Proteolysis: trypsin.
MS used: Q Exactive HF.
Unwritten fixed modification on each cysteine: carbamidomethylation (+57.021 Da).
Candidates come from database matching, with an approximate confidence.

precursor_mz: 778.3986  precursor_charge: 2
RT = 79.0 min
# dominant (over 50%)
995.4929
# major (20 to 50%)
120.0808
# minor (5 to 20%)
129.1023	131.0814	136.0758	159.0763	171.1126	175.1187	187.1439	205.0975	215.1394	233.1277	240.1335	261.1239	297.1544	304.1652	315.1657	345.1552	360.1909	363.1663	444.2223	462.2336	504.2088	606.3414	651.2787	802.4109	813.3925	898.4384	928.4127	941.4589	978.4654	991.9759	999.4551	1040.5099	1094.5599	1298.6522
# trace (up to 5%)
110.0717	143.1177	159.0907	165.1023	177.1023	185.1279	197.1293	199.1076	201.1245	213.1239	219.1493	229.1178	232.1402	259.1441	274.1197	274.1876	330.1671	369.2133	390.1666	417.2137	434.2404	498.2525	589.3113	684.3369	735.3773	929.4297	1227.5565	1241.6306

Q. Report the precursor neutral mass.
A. 1554.783 Da, calculated as (m/z − 1.00728) × 2.

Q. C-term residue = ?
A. That is arginine (R).

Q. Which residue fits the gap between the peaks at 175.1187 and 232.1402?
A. The observed gap, 57.0215, agrees with the residue mass of glycine (G), 57.0215.

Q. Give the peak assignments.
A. imm F = 120.08; a2 = 131.08; imm Y = 136.08; internal-AV-CO = 143.12; b2 = 159.08; internal-AV = 171.11; y1 = 175.12; internal-GF-CO = 177.10; internal-VP = 197.13; internal-GF = 205.10; y2 = 232.14; internal-PY-CO = 233.13; b3-H2O = 240.13; internal-PY = 261.12; b4-H2O = 297.15; internal-VGF = 304.17; b4 = 315.17; internal-VPY = 360.19; internal-PYE = 390.17; a5 = 434.24; b5-H2O = 444.22; b5 = 462.23; y8²⁺ = 498.25; internal-PYEN = 504.21; y5-NH3 = 589.31; internal-PYENF = 651.28; y6 = 735.38; y7 = 898.44; y8-NH3 = 978.47; y8 = 995.49; y9 = 1094.56; y10 = 1241.63; y11 = 1298.65

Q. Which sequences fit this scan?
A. SAVGFVPYENFIGR - 0.99

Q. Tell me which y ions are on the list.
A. y1, y2, y6, y7, y8, y9, y10 and y11.